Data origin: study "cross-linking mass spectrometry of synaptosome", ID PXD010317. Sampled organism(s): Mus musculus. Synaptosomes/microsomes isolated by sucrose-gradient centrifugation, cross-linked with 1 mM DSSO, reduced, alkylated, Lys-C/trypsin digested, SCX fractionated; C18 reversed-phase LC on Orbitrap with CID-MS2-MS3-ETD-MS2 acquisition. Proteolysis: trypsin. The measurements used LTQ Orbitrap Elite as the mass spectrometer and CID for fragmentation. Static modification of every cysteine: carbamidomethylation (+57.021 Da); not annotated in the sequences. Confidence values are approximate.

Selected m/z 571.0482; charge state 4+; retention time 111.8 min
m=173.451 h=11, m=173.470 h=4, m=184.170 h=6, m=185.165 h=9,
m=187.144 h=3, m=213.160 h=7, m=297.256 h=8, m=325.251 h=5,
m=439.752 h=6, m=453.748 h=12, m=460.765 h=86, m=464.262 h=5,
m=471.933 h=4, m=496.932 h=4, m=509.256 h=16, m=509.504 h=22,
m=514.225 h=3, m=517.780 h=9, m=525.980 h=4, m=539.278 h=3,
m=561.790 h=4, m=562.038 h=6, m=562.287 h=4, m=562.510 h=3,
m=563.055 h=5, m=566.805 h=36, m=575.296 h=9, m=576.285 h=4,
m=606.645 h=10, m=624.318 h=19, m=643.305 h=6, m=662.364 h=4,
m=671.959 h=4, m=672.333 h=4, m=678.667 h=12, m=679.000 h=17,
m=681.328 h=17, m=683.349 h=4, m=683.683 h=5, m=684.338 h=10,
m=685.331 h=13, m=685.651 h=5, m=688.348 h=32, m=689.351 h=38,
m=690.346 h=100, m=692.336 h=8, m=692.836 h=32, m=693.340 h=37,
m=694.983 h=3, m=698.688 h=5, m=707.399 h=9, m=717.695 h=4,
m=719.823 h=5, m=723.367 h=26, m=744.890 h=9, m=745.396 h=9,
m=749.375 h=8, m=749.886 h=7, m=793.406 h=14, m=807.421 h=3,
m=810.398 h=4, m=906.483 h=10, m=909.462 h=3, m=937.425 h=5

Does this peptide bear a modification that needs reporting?
None.

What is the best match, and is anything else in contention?
1) IVNHPTMLQDPDVREFLEK (near certain)

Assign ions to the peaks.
[(460.765, "y7^2"), (566.805, "y9^2"), (624.318, "y10^2"), (688.348, "y11^2"), (744.890, "y12^2"), (496.932, "y12^3"), (909.462, "y15^2"), (606.645, "y15^3"), (690.346, "y17^3"), (723.367, "y18^3"), (213.160, "b2"), (464.262, "b4"), (662.364, "b6"), (793.406, "b7"), (906.483, "b8"), (453.748, "b8^2"), (517.780, "b9^2"), (575.296, "b10^2"), (681.328, "b12^2"), (672.333, "b12-H2O^2"), (185.165, "a2"), (745.396, "y12^2 13C")]